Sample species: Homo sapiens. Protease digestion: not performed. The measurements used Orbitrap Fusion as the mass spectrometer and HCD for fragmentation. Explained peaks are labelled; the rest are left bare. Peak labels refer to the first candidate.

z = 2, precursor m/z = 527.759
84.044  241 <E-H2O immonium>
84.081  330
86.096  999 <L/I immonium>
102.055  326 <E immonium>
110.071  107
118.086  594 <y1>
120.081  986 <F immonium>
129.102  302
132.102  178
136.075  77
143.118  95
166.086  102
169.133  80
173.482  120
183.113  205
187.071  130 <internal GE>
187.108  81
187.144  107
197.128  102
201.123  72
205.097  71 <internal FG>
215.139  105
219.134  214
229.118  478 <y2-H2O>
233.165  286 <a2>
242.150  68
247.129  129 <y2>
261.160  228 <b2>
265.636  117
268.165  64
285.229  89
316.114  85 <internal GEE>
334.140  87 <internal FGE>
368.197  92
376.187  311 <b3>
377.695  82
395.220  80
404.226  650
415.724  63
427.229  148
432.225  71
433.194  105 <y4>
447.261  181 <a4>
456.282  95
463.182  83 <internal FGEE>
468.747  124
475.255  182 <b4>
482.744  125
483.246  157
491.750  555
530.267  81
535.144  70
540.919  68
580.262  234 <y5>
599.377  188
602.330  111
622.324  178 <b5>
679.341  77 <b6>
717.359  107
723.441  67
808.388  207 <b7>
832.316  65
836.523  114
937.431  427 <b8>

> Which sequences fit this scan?
* FLDVFGEEV, probability 99%

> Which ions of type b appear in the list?
b2, b3, b4, b5, b6, b7 and b8.

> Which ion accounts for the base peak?
That's L/I immonium at m/z 86.096, in other words the immonium ion of leucine or isoleucine.